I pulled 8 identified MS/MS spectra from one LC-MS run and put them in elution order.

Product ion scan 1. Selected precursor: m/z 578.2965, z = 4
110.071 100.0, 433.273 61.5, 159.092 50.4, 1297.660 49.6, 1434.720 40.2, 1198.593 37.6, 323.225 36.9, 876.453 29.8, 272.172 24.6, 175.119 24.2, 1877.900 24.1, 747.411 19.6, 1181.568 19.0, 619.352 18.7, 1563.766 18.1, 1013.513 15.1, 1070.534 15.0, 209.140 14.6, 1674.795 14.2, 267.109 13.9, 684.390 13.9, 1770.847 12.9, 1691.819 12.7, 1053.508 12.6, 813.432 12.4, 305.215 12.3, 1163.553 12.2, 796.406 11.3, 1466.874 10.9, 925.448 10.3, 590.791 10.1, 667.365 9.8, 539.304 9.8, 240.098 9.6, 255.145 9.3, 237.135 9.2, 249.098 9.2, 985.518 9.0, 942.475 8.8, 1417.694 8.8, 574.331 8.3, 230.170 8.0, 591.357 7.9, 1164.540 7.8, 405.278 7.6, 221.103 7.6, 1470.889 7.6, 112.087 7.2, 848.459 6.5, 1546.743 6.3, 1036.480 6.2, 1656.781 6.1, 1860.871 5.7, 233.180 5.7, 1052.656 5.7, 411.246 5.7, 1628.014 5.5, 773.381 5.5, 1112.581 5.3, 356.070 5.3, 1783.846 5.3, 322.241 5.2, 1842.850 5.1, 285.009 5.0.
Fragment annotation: 110.07 [imm H], 112.09 [imm R-NH3], 159.09 [imm W], 175.12 [y1], 209.14 [internal-HV-CO], 237.14 [internal-HV], 249.10 [internal-EH-H2O], 255.15 [y2-NH3], 267.11 [internal-EH], 272.17 [y2], 305.22 [tag ion], 405.28 [a1], 411.25 [y3-NH3], 433.27 [b1], 539.30 [y4-NH3], 590.79 [y9-H2O++], 591.36 [a2], 619.35 [b2], 667.37 [y5-NH3], 684.39 [y5], 747.41 [b3], 773.38 [y12-H2O++], 796.41 [y6-NH3], 813.43 [y6], 848.46 [a4], 876.45 [b4], 925.45 [y7-NH3], 942.48 [y7], 985.52 [a5], 1013.51 [b5], 1053.51 [y8-NH3], 1070.53 [y8], 1112.58 [b6], 1181.57 [y9-NH3], 1198.59 [y9], 1297.66 [y10], 1417.69 [y11-NH3], 1434.72 [y11], 1546.74 [y12-NH3], 1563.77 [y12], 1674.80 [y13-NH3], 1691.82 [y13], 1860.87 [y14-NH3], 1877.90 [y14]
Peptide candidates: {"(tmtpro)-QWQEHVQQEEQQRPR": "high, 99%"}
Molecular formula: C92[13C]7H153N31[15N]2O31 | Explained intensity: 82% | Stretches of unproven order: Q11-R13

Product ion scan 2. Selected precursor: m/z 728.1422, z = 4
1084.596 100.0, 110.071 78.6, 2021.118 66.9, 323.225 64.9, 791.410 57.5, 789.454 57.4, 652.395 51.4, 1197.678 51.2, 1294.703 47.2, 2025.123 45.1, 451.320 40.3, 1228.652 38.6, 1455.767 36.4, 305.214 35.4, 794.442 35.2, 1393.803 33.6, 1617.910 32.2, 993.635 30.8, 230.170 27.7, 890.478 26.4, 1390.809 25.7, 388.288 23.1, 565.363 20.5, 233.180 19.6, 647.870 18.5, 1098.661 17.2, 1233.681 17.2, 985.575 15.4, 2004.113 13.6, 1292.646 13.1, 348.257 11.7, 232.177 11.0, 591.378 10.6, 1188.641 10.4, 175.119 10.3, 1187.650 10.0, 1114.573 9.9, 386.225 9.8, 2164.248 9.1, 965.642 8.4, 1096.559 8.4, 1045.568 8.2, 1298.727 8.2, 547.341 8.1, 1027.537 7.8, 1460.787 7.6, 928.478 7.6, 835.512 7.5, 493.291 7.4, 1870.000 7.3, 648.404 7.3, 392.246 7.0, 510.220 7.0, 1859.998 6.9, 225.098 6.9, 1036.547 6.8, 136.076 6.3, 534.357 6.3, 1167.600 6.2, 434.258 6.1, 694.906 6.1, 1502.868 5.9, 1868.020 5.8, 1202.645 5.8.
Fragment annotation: 110.07 [imm H], 305.21 [tag ion], 434.26 [b1], 451.32 [y1], 510.22 [internal-PPEAD], 534.36 [y2-CH4SO], 547.34 [b2], 591.38 [internal-SAK(tmtpro)], 648.40 [y3-CH4SO], 791.41 [b4], 890.48 [b5], 1027.54 [b6], 1096.56 [b7-H2O], 1114.57 [b7], 1167.60 [b8-H2O], 1228.65 [y9-CH4SO], 1292.65 [y9], 1617.91 [b9]
Peptide candidates: {"(tmtpro)-ELEDVHSAK(tmtpro)PPEADANM(ox)K(tmtpro)": "fairly high, 90%"}
Molecular formula: C107[13C]21H208N26[15N]6O41S | Explained intensity: 28% | Stretches of unproven order: E3-D4, A8-K9, P10-M17

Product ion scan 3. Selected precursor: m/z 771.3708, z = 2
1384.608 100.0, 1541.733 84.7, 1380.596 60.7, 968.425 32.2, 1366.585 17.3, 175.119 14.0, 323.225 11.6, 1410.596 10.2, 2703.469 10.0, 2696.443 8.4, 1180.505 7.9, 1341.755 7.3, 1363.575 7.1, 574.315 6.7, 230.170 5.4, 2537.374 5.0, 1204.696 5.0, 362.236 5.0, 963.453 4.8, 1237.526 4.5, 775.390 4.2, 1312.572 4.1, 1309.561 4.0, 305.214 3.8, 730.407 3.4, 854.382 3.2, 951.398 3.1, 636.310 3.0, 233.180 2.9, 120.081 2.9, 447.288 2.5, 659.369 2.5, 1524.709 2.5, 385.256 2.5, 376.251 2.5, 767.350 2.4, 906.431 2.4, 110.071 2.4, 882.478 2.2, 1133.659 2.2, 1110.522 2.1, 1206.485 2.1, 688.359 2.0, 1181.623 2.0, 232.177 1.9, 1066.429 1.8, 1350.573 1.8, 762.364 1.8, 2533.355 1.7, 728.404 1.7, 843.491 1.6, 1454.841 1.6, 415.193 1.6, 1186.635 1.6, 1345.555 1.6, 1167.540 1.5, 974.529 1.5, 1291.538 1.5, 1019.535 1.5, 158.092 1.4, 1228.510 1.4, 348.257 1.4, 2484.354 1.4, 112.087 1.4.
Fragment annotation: 112.09 [imm R-NH3], 120.08 [imm F], 158.09 [y1-NH3], 175.12 [y1], 305.21 [tag ion], 362.24 [b1], 415.19 [y4-NH3], 574.32 [b3], 636.31 [y6], 688.36 [b4], 762.36 [precursor-H2O++], 767.35 [y7], 775.39 [b5], 854.38 [y8], 906.43 [b6], 951.40 [y9-NH3], 963.45 [b7], 968.43 [y9], 1066.43 [y10-NH3], 1110.52 [b8], 1167.54 [b9], 1180.51 [y11], 1541.73 [precursor]
Peptide candidates: {"(tmtpro)-GPDNSMGFGAER": "high, 99%"}
Molecular formula: C58[13C]7H101N17[15N]2O22S | Explained intensity: 38% | Stretches of unproven order: P2-D3, A10-E11

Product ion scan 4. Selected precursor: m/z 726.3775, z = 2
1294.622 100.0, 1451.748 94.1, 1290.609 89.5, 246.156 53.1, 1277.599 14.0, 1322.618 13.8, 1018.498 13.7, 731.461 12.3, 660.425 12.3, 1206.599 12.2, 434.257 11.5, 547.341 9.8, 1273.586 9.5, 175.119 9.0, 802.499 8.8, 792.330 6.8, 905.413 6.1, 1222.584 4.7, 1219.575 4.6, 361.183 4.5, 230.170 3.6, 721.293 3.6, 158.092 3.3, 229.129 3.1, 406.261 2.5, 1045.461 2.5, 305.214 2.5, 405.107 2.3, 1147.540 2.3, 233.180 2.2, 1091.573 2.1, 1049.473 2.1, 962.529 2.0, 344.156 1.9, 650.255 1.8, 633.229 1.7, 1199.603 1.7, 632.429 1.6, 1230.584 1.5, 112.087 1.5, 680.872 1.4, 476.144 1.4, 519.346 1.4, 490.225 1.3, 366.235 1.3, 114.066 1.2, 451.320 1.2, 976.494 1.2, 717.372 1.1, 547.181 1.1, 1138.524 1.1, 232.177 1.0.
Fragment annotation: 112.09 [imm R-NH3], 158.09 [y1-NH3], 175.12 [y1], 229.13 [y2-NH3], 246.16 [y2], 305.21 [tag ion], 344.16 [y3-NH3], 361.18 [y3], 405.11 [internal-C(cam)ED], 406.26 [a1], 434.26 [b1], 476.14 [internal-AC(cam)ED], 490.23 [y4], 519.35 [a2], 547.34 [b2], 632.43 [a3], 633.23 [y5-NH3], 650.26 [y5], 660.43 [b3], 717.37 [precursor-H2O++], 721.29 [y6], 731.46 [b4], 792.33 [y7], 802.50 [b5], 905.41 [y8], 962.53 [b6], 1018.50 [y9], 1091.57 [b7], 1206.60 [b8], 1451.75 [precursor]
Peptide candidates: {"(tmtpro)-ELLAAC(cam)EDAR": "high, 99%"}
Molecular formula: C54[13C]7H103N15[15N]2O21S | Explained intensity: 53% | Stretches of unproven order: none

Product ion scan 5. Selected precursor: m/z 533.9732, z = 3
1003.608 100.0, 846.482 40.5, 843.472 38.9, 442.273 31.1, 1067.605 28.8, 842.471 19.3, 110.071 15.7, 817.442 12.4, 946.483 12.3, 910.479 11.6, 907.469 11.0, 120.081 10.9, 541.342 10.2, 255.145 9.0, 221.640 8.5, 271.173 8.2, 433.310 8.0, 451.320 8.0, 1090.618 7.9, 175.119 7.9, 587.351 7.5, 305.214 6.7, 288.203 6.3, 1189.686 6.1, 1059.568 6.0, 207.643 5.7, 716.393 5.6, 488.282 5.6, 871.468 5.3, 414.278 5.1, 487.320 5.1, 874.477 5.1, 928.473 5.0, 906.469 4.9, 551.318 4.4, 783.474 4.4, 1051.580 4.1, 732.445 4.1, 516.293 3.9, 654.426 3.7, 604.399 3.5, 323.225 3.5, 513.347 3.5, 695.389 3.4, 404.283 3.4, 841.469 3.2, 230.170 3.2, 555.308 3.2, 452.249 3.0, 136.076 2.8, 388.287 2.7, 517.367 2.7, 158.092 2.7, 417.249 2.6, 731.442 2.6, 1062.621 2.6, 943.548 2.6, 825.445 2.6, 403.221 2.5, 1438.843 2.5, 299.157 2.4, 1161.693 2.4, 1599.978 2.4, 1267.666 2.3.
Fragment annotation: 110.07 [imm H], 158.09 [y1-NH3], 175.12 [y1], 221.64 [b1++], 271.17 [b2++], 288.20 [y2], 305.21 [tag ion], 414.28 [a1], 417.25 [y3], 442.27 [b1], 488.28 [y4], 513.35 [a2], 541.34 [b2], 587.35 [y5], 654.43 [b3], 716.39 [y6], 783.47 [b4], 817.44 [y7], 928.47 [y8-H2O], 946.48 [y8], 1059.57 [y9]
Peptide candidates: {"(tmtpro)-HVLETEVAELR": "high, 99%"}
Molecular formula: C64[13C]7H119N17[15N]2O22 | Explained intensity: 30% | Stretches of unproven order: none

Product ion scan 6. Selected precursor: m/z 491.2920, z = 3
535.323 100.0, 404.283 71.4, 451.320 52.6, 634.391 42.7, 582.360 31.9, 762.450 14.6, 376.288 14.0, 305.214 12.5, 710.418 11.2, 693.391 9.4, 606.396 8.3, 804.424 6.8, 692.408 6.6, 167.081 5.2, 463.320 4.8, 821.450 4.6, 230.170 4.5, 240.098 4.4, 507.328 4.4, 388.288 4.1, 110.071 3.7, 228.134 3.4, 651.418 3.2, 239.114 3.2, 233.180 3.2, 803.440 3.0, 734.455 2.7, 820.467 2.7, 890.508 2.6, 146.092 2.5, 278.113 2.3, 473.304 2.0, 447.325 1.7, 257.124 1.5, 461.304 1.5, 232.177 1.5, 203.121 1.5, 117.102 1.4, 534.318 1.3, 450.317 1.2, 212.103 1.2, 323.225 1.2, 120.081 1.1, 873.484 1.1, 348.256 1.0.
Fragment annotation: 228.13 [internal-VQ], 257.12 [internal-QQ], 305.21 [tag ion], 376.29 [a1], 404.28 [b1], 451.32 [y1], 507.33 [a2], 535.32 [b2], 582.36 [y2], 606.40 [a3], 634.39 [b3], 692.41 [y3-H2O], 693.39 [y3-NH3], 710.42 [y3], 734.46 [a4], 762.45 [b4], 820.47 [y4-H2O], 821.45 [y4-NH3], 873.48 [b5-NH3], 890.51 [b5]
Peptide candidates: {"(tmtpro)-VMVQQMK(tmtpro)": "high, 99%"}
Molecular formula: C52[13C]14H116N12[15N]4O16S2 | Explained intensity: 85% | Stretches of unproven order: none

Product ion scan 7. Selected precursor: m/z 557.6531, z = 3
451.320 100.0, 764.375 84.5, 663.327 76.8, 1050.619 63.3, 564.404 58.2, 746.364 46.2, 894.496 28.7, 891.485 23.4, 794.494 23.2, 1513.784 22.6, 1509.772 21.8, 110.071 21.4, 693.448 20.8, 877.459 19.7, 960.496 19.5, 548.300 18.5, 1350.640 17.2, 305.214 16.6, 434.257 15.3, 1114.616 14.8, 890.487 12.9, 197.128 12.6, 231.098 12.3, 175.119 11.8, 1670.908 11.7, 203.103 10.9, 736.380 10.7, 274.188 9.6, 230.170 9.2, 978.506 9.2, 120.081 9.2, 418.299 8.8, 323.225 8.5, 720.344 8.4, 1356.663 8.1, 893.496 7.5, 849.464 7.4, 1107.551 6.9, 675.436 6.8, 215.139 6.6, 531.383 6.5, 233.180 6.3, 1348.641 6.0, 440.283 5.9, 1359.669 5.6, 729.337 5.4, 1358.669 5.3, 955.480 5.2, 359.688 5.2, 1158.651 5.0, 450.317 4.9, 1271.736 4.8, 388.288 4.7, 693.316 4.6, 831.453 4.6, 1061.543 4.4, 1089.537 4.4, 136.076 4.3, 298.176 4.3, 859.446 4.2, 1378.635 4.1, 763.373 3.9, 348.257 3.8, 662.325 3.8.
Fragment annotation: 197.13 [internal-TL-H2O], 203.10 [internal-TE-CO], 215.14 [internal-TL], 231.10 [internal-TE], 305.21 [tag ion], 434.26 [b1], 451.32 [y1], 548.30 [b2], 564.40 [y2], 663.33 [b3], 675.44 [y3-H2O], 693.45 [y3], 736.38 [a4], 746.36 [b4-H2O], 764.38 [b4], 794.49 [y4], 849.46 [a5], 859.45 [b5-H2O], 877.46 [b5], 960.50 [b6-H2O], 978.51 [b6], 1089.54 [b7-H2O], 1107.55 [b7]
Peptide candidates: {"(tmtpro)-ENDTLTEIK(tmtpro)": "high, 99%"}
Molecular formula: C60[13C]14H125N13[15N]4O25 | Explained intensity: 58% | Stretches of unproven order: none

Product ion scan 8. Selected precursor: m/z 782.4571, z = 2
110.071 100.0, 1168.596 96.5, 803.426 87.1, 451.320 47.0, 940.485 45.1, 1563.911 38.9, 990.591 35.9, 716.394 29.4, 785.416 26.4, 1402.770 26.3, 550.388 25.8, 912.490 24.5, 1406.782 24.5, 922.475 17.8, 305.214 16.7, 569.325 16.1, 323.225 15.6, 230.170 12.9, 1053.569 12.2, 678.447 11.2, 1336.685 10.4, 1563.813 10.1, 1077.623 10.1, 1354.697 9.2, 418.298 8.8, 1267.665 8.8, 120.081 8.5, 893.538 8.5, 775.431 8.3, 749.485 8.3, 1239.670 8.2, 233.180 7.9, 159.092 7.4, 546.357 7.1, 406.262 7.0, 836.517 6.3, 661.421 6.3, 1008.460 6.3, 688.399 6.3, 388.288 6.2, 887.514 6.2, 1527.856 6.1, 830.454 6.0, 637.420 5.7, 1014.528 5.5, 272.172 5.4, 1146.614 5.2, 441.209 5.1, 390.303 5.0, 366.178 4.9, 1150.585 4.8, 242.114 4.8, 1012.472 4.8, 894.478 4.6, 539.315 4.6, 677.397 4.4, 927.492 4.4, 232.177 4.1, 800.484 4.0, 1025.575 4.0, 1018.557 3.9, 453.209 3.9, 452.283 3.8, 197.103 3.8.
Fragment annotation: 305.21 [tag ion], 390.30 [a1], 418.30 [b1], 451.32 [y1], 546.36 [b2], 550.39 [y2], 637.42 [y3], 677.40 [b3], 800.48 [y4], 887.51 [y5], 927.49 [b5], 1014.53 [b6], 1018.56 [y6], 1146.61 [y7], 1563.91 [precursor]
Peptide candidates: {"(tmtpro)-IQMSYSVK(tmtpro)": "fairly high, 90%"}
Molecular formula: C58[13C]14H120N12[15N]4O19S | Explained intensity: 19% | Stretches of unproven order: none

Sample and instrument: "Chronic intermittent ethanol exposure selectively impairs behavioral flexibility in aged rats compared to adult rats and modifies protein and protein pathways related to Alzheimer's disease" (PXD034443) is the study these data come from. The sample was sourced from Rattus norvegicus. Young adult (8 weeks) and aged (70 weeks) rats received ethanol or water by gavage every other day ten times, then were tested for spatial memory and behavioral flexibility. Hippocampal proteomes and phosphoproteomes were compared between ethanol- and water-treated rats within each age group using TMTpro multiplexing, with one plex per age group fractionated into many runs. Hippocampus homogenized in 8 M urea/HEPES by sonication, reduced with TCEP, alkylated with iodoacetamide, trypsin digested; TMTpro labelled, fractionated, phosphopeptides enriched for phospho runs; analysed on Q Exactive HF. Experimental condition: material: hippocampus; time: aged (70 weeks old at start); tmt mix: ethanol gavage and water gavage rats; fraction: 16. Proteins were subjected to digestion with trypsin. Data were collected on Q Exactive HF.